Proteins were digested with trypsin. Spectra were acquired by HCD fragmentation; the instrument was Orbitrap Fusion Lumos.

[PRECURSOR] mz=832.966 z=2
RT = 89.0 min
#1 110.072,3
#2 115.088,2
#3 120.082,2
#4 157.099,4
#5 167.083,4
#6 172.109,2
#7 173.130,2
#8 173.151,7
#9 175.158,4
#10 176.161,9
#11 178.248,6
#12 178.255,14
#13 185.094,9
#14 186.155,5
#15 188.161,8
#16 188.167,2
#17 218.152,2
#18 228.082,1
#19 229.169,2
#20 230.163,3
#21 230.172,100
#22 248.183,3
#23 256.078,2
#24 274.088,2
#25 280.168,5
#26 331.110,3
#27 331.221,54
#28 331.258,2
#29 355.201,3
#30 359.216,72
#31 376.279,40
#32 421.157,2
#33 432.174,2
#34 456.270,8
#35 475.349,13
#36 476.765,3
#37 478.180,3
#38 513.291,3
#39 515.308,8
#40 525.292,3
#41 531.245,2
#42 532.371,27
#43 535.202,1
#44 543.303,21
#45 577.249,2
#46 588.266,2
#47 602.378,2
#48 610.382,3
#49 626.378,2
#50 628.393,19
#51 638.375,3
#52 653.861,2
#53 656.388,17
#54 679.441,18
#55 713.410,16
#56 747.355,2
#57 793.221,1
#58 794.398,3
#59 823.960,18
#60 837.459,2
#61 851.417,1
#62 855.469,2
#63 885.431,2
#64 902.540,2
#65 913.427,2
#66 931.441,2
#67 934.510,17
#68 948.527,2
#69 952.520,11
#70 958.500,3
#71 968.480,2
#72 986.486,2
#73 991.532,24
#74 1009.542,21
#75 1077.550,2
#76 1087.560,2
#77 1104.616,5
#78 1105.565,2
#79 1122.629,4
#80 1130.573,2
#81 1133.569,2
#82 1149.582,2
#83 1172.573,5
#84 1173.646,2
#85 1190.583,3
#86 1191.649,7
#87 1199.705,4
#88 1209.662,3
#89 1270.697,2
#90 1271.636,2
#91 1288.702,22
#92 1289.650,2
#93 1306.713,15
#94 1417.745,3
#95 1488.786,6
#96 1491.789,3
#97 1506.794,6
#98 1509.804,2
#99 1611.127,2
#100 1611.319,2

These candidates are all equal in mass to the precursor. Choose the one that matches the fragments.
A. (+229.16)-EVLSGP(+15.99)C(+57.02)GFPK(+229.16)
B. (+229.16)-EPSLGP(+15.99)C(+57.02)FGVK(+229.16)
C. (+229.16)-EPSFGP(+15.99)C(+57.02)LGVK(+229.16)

Select B ((+229.16)-EPSLGP(+15.99)C(+57.02)FGVK(+229.16)). Count the b and y ions that match: 6 for A, 20 for B and 13 for C.

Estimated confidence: good
Interpreted peaks:
| m/z | ion |
|---|---|
| 376.279 | y1 |
| 475.349 | y2 |
| 532.371 | y3 |
| 679.441 | y4 |
| 952.520 | y6 |
| 476.765 | y6^2 |
| 1009.542 | y7 |
| 1122.629 | y8 |
| 1209.662 | y9 |
| 1306.713 | y10 |
| 653.861 | y10^2 |
| 359.216 | b1 |
| 456.270 | b2 |
| 543.303 | b3 |
| 656.388 | b4 |
| 713.410 | b5 |
| 986.486 | b7 |
| 1133.569 | b8 |
| 1190.583 | b9 |
| 1289.650 | b10 |
| 1191.649 | y9-H2O |
| 1288.702 | y10-H2O |
| 525.292 | b3-H2O |
| 638.375 | b4-H2O |
| 968.480 | b7-H2O |
| 1172.573 | b9-H2O |
| 1271.636 | b10-H2O |
| 331.221 | a1 |
| 515.308 | a3 |
| 628.393 | a4 |
| 958.500 | a7 |
| 1105.565 | a8 |
| 823.960 | prec-H2O^2 |
| 157.099 | internal GV |
| 167.083 | internal PS-H2O |
| 185.094 | internal PS |
| 274.088 | internal P(+15.99)C(+57.02) |
| 331.110 | internal GP(+15.99)C(+57.02) |
| 355.201 | internal PSLG |
| 421.157 | internal P(+15.99)C(+57.02)F |
| 478.180 | internal GP(+15.99)C(+57.02)F |
| 577.249 | internal P(+15.99)C(+57.02)FGV |
| 120.082 | Imm-F |
| 230.172 | whole tag |